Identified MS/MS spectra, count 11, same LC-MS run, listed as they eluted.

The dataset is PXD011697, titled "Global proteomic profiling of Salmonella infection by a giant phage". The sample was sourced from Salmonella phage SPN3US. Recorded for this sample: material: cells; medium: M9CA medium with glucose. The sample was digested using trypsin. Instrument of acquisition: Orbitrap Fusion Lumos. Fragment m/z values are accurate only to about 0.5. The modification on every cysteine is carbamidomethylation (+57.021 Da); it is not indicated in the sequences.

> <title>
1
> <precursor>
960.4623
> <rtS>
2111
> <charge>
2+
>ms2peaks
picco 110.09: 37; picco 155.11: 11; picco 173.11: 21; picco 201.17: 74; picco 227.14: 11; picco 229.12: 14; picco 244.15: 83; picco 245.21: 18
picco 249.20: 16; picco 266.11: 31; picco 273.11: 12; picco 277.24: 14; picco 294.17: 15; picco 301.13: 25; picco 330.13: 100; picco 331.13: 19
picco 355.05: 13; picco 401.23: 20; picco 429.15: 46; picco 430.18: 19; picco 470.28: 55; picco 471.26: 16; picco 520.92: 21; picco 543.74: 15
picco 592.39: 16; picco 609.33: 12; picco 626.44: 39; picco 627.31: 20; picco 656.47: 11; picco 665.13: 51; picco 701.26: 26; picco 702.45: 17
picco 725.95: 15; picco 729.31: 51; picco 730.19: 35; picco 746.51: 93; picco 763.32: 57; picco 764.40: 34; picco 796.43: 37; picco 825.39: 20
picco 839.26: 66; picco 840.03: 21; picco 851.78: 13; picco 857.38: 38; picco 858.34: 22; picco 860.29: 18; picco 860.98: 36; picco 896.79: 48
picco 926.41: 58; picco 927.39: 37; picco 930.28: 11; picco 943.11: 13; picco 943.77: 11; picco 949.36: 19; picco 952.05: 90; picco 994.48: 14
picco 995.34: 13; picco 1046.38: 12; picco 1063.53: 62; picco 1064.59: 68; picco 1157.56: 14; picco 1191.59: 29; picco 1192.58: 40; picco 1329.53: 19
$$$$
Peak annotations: y2+ +PK 244.15, y4+ +PE 470.28, y5+ +R 626.44, y6+ +H 763.32, y7+ +Y 926.41, y8+ +H 1063.53, y9+ +Q 1191.59, y10++ +H 665.13, y11++ +Y 746.51, b2+ +AE 201.17, b3+ +E 330.13, b4+ +V 429.15, b5+ +Y 592.39, b6+ +H 729.31, b7+ +Q 857.38, b8+ +H 994.48, b9+ +Y 1157.56, b11++ +HR 725.95, y2-NH3+ 227.14, y5-NH3+ 609.33, a2+ 173.11, a4+ 401.23, a6+ 701.26, imm(H) 110.09, y4+ isotope 471.26, y5+ isotope 627.31, y6+ isotope 764.40, b7+ isotope 858.34, y7+ isotope 927.39
Potential peptides:
1. AEEVYHQHYHRPEPK, probability 99%
Mods: none | Chemical formula: C86H122N26O25 | Precursor error: +1.4 ppm | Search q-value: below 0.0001 | Organism: Salmonella phage | Residues the ladder does not order: A1-E2, P12-E13, P14-K15

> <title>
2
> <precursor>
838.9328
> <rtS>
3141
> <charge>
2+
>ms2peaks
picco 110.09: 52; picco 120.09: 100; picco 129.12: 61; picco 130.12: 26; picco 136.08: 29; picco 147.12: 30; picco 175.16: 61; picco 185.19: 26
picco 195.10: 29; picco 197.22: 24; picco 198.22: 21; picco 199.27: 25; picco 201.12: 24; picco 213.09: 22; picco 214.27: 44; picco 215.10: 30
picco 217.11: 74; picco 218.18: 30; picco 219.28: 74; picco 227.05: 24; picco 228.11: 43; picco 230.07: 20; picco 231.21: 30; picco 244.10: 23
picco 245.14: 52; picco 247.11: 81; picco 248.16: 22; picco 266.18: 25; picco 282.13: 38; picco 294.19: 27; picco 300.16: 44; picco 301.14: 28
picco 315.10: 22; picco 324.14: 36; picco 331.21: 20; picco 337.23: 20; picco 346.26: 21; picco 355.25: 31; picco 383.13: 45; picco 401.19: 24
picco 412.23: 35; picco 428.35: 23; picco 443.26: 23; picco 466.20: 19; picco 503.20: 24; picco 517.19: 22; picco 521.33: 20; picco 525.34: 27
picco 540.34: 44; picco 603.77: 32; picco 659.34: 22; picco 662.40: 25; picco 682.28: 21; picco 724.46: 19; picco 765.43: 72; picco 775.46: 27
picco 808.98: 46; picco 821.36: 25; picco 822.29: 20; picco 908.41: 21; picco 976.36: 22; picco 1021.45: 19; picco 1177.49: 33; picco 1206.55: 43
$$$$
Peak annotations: y1+ +K 147.12, y2+ +A 218.18, y3+ +H 355.25, y4+ +G 412.23, y5+ +I 525.34, y6+ +H 662.40, y7+ +L 775.46, y11+ 1206.55, y11++ 603.77, y14++ +PPE 765.43, b2+ +FP 245.14, b6+ 682.28, y1-H2O+ 129.12, y2-NH3+ 201.12, y3-H2O+ 337.23, b2-H2O+ 227.05, b3-H2O+ 324.14, a2+ 217.11, a4+ 443.26, imm(H) 110.09, imm(Y) 136.08
Potential peptides:
1. FPPEPNGYLHIGHAK, probability 99%
Mods: none | Chemical formula: C79H113N21O20 | Precursor error: +2.4 ppm | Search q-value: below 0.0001 | Residues the ladder does not order: P3-E4, P5-N6, G7-Y8

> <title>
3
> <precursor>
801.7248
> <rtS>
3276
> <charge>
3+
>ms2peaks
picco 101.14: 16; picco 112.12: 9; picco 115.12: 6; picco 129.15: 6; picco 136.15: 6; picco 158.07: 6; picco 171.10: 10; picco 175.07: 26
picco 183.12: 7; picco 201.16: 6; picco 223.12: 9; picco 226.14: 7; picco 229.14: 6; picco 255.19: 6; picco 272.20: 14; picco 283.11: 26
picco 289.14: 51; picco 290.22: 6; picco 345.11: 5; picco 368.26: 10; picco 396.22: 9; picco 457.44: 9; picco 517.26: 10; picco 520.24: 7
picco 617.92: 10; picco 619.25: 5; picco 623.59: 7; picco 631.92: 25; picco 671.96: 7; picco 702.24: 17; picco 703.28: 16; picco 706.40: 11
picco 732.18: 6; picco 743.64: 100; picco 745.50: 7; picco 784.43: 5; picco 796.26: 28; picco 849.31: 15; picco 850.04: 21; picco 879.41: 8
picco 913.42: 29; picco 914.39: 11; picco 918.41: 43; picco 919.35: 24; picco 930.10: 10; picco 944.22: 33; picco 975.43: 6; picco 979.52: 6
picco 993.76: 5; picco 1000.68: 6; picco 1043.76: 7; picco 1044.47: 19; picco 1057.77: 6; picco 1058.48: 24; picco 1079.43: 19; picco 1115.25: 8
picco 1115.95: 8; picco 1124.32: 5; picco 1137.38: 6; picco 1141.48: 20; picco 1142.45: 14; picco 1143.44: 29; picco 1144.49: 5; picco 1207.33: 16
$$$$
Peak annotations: y1+ +R 175.07, y2+ +N 289.14, y4+ +VE 517.26, y6+ +GE 703.28, y8+ +PI 913.42, y8++ 457.44, y9+ +M 1044.47, y10+ +P 1141.48, y15++ 849.31, y18+++ +SYR 702.24, b2+ +LG 171.10, b6+ 706.40, b8+ +PD 918.41, b9+ +G 975.43, b11++ +MR 631.92, b16++ 879.41, b17++ +E 944.22, b19++ +VE 1058.48, b20++ +N 1115.25, y1-NH3+ 158.07, b3-NH3+ 283.11, y13++ or b20+++ 743.64, imm(Y) 136.15, y8+ isotope 914.39, b8+ isotope 919.35, y10+ isotope 1142.45
Potential peptides:
1. LGESYRPDGMRPMPIGEVENR, probability 99%
Mods: none | Chemical formula: C101H163N31O33S2 | Precursor error: +2.3 ppm | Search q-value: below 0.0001 | Organism: Salmonella phage | Residues the ladder does not order: L1-G2, S4-R6, P7-D8, M10-R11, P14-I15, V18-E19

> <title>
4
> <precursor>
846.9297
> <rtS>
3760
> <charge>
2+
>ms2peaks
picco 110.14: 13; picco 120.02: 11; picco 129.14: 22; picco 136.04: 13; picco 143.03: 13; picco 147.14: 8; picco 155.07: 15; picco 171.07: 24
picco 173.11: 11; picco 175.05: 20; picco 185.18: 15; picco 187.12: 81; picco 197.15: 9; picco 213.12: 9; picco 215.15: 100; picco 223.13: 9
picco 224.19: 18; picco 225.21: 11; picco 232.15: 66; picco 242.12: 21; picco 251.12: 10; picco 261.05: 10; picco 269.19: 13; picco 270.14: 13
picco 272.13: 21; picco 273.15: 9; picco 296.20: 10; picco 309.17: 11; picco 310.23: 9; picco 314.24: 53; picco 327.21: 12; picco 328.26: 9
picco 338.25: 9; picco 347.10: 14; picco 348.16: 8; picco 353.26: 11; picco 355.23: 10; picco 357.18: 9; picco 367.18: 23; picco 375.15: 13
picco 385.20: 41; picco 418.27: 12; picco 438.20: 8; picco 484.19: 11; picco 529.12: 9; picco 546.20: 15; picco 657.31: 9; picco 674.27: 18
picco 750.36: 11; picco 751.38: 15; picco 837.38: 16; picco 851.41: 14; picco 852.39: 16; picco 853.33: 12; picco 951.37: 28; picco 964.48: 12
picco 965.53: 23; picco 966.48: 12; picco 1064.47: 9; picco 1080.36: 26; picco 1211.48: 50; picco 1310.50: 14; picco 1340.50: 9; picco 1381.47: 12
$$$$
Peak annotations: y1+ +R 175.05, y2+ +P 272.13, y8+ 750.36, y9+ +T 851.41, y10+ +L 964.48, b2+ +GP 155.07, b3+ +S 242.12, b4+ +I 355.23, y3-H2O+ 353.26, a4+ 327.21, imm(H) 110.14
Potential peptides:
1. GPSICDVLTGGAHGVPR, probability 90%
Mods: only the fixed ones | Chemical formula: C71H117N23O23S | Precursor error: +2.1 ppm | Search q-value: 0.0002 | Residues the ladder does not order: G1-P2, C5-V7, G10-V15

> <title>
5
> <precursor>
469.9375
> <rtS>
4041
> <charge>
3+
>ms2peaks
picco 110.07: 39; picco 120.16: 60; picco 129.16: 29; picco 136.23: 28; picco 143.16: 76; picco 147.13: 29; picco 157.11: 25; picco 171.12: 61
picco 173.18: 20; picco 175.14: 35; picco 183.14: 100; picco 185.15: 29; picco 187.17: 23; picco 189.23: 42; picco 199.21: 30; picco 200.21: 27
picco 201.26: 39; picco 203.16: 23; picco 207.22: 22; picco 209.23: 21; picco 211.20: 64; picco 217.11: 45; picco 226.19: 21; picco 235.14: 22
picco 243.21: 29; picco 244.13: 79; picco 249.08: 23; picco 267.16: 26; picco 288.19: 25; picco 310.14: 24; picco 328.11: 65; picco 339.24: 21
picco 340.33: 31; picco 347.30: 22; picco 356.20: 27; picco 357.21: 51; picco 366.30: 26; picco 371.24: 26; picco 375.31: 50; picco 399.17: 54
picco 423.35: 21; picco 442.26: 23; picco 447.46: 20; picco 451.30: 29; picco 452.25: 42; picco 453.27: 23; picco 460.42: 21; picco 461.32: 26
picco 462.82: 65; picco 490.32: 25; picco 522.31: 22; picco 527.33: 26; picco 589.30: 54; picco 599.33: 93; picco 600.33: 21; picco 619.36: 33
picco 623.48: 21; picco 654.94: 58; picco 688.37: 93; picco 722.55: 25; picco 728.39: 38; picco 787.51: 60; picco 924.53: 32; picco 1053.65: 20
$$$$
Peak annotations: y1+ +R 175.14, y2+ +I 288.19, y3+ +S 375.31, y4+ +D 490.32, y5+ +V 589.30, y6+ +V 688.37, y7+ +V 787.51, y8+ +H 924.53, y8++ 462.82, y9+ +E 1053.65, y9++ 527.33, y11++ +AI 619.36, y12++ +A 654.94, b2+ +VA 171.12, y1-H2O+ 157.11, a2+ 143.16, imm(H) 110.07
Potential peptides:
1. VAAIEHVVVDSIR, probability 99%
Mods: none | Chemical formula: C62H106N18O19 | Precursor error: +1.8 ppm | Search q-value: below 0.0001 | Organism: Salmonella phage | Residues the ladder does not order: A3-I4

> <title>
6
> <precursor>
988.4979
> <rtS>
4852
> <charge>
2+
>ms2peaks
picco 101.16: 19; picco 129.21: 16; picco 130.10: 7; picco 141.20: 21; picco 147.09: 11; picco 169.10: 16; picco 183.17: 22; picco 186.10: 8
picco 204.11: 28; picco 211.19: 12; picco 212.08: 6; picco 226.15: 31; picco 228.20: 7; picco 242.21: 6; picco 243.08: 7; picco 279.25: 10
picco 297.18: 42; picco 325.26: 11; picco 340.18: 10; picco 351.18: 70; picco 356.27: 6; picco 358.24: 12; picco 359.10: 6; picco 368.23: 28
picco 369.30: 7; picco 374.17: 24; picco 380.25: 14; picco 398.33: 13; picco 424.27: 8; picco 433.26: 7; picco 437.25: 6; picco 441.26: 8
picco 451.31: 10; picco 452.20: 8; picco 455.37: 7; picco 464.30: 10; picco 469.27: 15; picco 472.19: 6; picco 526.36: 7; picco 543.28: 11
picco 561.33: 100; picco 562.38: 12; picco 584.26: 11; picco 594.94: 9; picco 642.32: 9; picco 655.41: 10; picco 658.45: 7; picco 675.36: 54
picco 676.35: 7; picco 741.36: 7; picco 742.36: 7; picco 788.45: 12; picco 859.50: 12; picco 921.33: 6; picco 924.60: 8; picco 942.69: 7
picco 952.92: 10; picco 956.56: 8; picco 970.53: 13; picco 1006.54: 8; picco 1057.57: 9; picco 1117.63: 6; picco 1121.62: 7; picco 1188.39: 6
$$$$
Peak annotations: y1+ +K 147.09, y2+ +G 204.11, y3+ +F 351.18, y4+ +I 464.30, y5+ +P 561.33, y6+ +N 675.36, y7+ +I 788.45, y8+ +A 859.50, y9+ +M(+15.99) 1006.54, y10+ +D 1121.62, y18++ 952.92, b2+ +AP 169.10, b3+ +Q 297.18, b4+ +A 368.23, b5+ +T 469.27, b6+ +G 526.36, b7+ +E 655.41, b8+ +S 742.36, b10+ +LD 970.53, b11+ +M(+15.99) 1117.63, b12+ +A 1188.39, y2-H2O+ 186.10, y5-H2O+ 543.28, y6-NH3+ 658.45, b3-H2O+ 279.25, b5-H2O+ 451.31, a2+ 141.20, a4+ 340.18, a5+ 441.26, b4+ isotope 369.30, y5+ isotope 562.38, y6+ isotope 676.35
Potential peptides:
1. APQATGESLDM(+15.99)AINPIFGK, probability 99%
Mods: oxidation on M11 | Chemical formula: C86H138N22O29S | Precursor error: +4.6 ppm | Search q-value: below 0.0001 | Organism: Salmonella phage | Residues the ladder does not order: none

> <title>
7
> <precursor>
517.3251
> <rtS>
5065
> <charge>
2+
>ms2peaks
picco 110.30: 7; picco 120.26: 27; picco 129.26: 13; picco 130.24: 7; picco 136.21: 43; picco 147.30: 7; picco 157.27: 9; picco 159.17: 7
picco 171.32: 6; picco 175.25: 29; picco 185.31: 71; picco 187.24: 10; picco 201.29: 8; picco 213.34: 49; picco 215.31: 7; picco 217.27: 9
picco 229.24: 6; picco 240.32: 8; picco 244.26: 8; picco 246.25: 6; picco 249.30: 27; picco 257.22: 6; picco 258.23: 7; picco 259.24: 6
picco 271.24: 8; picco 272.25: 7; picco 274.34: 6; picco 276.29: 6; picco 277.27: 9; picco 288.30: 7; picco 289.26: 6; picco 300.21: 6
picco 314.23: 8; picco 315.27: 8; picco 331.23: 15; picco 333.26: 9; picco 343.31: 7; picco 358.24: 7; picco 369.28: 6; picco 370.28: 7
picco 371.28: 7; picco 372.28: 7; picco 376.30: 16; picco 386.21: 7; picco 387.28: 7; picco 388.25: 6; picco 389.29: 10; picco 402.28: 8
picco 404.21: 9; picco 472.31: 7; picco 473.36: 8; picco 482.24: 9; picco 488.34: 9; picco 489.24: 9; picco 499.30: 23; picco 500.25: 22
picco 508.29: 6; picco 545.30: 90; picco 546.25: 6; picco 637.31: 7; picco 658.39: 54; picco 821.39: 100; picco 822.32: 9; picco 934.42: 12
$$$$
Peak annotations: y1+ +R 175.25, y2+ +L 288.30, y3+ +T 389.29, y4+ +V 488.34, y5+ +G 545.30, y6+ +I 658.39, y7+ +Y 821.39, y8+ +L 934.42, b2+ +VL 213.34, b3+ +Y 376.30, b4+ +I 489.24, y2-NH3+ 271.24, b3-H2O+ 358.24, a2+ 185.31, precursor-H2O++ 508.29, imm(Y) 136.21, y7+ isotope 822.32
Potential peptides:
1. VLYIGVTLR, probability 99%
Mods: none | Chemical formula: C49H84N12O12 | Precursor error: +2.4 ppm | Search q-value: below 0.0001 | Residues the ladder does not order: none

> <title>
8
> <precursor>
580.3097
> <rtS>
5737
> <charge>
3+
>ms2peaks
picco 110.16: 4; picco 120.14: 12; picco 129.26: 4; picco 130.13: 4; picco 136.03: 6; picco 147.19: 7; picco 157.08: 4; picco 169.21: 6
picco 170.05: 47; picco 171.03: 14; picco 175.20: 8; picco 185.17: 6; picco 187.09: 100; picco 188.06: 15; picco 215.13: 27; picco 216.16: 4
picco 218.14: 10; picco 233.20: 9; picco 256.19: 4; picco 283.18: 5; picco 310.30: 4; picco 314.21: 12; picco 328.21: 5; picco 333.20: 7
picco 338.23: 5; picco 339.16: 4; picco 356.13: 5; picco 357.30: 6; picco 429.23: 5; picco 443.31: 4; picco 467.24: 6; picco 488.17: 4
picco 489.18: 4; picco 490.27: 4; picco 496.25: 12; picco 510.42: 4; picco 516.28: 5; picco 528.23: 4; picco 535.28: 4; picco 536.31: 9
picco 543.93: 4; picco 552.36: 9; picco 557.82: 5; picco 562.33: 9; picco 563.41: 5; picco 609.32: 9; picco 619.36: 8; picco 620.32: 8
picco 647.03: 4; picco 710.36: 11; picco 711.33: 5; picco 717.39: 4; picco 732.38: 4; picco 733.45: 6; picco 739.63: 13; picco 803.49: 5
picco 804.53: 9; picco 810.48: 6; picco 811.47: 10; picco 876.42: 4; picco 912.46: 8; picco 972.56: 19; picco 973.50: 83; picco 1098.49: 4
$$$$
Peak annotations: y1+ +K 147.19, y2+ +A 218.14, y3+ +D 333.20, y4+ +Y 496.25, y5+ +L 609.32, y6+ +T 710.36, y7+ +T 811.47, y8+ +T 912.46, y10+ +DA 1098.49, b2+ +TI 215.13, b3+ +V 314.21, b4+ +D 429.23, b5+ +V 528.23, a2+ 187.09, imm(Y) 136.03, y6+ isotope 711.33
Potential peptides:
1. TIVDVLDATTTLYDAK, probability 99%
Mods: none | Chemical formula: C77H127N17O28 | Precursor error: +2.1 ppm | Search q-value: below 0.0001 | Residues the ladder does not order: T1-I2, D7-A8

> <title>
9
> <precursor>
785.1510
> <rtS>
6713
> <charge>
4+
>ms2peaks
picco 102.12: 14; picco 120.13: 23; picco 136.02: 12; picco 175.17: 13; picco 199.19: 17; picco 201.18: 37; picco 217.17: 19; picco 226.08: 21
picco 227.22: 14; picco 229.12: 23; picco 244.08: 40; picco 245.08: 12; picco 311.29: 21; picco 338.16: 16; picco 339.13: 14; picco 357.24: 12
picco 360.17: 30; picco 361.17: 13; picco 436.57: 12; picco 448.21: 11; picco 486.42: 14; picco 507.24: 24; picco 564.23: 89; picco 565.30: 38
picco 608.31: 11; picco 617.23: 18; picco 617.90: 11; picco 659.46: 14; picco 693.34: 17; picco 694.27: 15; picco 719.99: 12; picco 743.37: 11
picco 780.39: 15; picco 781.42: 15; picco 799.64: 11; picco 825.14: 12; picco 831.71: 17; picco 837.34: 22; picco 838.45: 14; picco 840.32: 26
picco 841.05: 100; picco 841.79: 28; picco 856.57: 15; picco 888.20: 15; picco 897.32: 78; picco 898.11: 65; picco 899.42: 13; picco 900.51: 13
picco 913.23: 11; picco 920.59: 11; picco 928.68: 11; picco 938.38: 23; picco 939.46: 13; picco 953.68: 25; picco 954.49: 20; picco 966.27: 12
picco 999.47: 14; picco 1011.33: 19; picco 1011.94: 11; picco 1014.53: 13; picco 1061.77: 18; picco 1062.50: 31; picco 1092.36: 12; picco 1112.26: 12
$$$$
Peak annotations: y1+ +R 175.17, y3+ +AN 360.17, y4+ +F 507.24, y5+ +G 564.23, y6+ +E 693.34, y7+ +S 780.39, y8+ +G 837.34, y9+ +T 938.38, y15++ 840.32, y16++ +L 897.32, y17++ +I 953.68, y18++ +D 1011.33, y19++ +T 1061.77, b2+ +EN 244.08, b3+ +I 357.24, b2-H2O+ 226.08, b7-H2O+ 899.42, b8-NH3+ 999.47, a1+ 102.12, imm(F) 120.13, imm(Y) 136.02, y5+ isotope 565.30, y8+ isotope 838.45, y9+ isotope 939.46
Potential peptides:
1. ENIYM(+15.99)HLVTDILLERPFVTGSEGFANR, probability 99%
Mods: oxidation on M5 | Chemical formula: C140H217N37O43S | Precursor error: +3.1 ppm | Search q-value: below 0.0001 | Organism: Salmonella phage | Residues the ladder does not order: E1-N2, Y4-V8, L13-V18, A25-N26

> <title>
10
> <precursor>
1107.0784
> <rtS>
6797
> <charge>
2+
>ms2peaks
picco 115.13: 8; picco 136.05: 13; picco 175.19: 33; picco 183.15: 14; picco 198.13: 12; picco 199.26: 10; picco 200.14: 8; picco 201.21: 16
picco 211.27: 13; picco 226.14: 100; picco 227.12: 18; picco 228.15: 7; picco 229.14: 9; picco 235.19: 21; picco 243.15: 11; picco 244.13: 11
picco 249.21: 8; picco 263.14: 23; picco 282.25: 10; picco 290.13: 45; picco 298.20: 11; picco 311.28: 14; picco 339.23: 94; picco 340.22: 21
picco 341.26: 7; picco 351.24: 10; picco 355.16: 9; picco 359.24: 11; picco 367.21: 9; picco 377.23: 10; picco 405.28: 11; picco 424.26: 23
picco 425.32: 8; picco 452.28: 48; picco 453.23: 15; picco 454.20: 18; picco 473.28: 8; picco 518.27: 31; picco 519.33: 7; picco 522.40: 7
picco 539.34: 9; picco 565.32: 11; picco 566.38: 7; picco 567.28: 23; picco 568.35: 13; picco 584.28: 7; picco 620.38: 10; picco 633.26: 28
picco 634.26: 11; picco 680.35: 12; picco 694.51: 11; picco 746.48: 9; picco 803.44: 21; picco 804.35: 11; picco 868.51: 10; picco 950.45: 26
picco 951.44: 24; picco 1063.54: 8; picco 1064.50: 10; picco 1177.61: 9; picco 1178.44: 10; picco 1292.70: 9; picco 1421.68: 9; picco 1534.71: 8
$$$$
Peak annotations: y1+ +R 175.19, y2+ +D 290.13, y3+ +D 405.28, y4+ +I 518.27, y5+ +D 633.26, y6+ +L 746.48, y7+ +G 803.44, y8+ +F 950.45, y9+ +I 1063.54, y10+ +N 1177.61, b2+ +DI 229.14, b4+ +PQ 454.20, b5+ +L 567.28, b6+ +I 680.35, a2+ 201.21, a3+ 298.20, a5+ 539.34, y4+ isotope 519.33, y5+ isotope 634.26, y7+ isotope 804.35
Potential peptides:
1. DIPQLILENNIFGLDIDDR, probability 99%
Mods: none | Chemical formula: C98H157N25O33 | Precursor error: +2.1 ppm | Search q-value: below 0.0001 | Residues the ladder does not order: D1-I2, P3-Q4, L7-N9

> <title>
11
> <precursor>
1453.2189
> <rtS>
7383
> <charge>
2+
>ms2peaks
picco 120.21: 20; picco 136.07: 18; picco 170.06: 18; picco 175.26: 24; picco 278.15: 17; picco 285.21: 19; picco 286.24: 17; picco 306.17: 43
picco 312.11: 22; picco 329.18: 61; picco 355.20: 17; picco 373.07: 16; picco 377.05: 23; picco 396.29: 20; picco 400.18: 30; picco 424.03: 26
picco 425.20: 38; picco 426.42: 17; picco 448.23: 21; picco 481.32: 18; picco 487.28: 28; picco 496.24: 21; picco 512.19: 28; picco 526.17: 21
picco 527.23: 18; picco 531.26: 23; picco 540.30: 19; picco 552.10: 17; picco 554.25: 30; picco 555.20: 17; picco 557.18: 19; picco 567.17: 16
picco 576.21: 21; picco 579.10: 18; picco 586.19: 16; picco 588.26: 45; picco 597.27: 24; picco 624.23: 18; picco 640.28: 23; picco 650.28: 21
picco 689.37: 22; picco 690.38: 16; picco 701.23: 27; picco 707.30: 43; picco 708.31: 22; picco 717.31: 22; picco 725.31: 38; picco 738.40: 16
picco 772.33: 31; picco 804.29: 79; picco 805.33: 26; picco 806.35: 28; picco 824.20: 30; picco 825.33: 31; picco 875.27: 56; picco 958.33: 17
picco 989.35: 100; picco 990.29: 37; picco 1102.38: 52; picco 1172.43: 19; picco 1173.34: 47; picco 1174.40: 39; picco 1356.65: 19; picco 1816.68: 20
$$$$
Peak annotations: y1+ +R 175.26, y3+ +PG 329.18, y4+ +A 400.18, y5+ +M 531.26, y6+ +G 588.26, y7+ +L 701.23, y8+ +A 772.33, y10+ +AD 958.33, y12+ +TL 1172.43, y14+ +AI 1356.65, b3+ +VWS 373.07, b6+ +AAA 586.19, y3-NH3+ 312.11, b3-H2O+ 355.20, a5+ 487.28, imm(Y) 136.07
Potential peptides:
1. VWSAAASTGEEPYSIAITLADALGMAPGR, probability 90%
2. TGFAYGAGVQINPVENIAINASYEYSR with an M+1 precursor, probability 5%
More than one peptide fits the precursor and some of the fragments.
Mods: none | Chemical formula: C128H201N33O42S | Precursor error: -3.3 ppm | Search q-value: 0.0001 | Residues the ladder does not order: V1-S3, S7-I15, A16-I17, T18-L19, A20-D21, P27-G28